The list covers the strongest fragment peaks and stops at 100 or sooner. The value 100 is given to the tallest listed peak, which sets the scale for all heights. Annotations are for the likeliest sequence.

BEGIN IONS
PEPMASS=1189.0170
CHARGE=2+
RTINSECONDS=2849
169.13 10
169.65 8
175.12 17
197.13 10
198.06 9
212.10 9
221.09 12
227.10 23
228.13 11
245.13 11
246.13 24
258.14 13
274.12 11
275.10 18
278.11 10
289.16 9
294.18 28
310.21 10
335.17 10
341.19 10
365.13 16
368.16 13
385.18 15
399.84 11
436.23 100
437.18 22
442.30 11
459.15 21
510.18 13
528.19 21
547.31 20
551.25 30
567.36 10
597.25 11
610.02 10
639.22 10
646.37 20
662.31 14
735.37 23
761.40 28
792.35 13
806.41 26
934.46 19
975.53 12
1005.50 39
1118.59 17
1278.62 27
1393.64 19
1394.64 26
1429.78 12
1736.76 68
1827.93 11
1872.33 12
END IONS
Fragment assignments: y1 175.12; y3 289.16; y4 436.23; y5 551.25; y7 735.37; y8 806.41; y9 934.46; y10 1005.50; y11 1118.59; y12 1278.62; y13 1393.64; y16 1736.76; b2 221.09; b3 368.16; b4 528.19; b4-18 510.18; int(C(cam)L-28) 246.13; int(C(cam)L) 274.12; int(GFC(cam)) 365.13; int(PMDD) 459.15; y13 iso1 1394.64
Best hit: YGFC(cam)LPMDDC(cam)LAQAAIDFGGR (confidence 99%)
Mods: carbamidomethylation on C4 and carbamidomethylation on C10
Elemental formula: C103H153N27O32S3
Monoisotopic mass: 2376.0337 Da
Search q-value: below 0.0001
Protein match: Histidine biosynthesis bifunctional protein HisB (hisB, A5FFX9)
Residues: 277-297
Taxon: Flavobacterium johnsoniae
Order not fixed by the main ion series: Y1-G2, P6-D8, A15-I16

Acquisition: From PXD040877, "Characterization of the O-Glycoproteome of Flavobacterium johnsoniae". The sample comes from Flavobacterium johnsoniae UW101. The sample: strain: UW101; material: soluble fraction; extract: SDS-PAGE gel bands, trypsin digest. The digestion used trypsin. The instrument in this experiment was Orbitrap Fusion Lumos.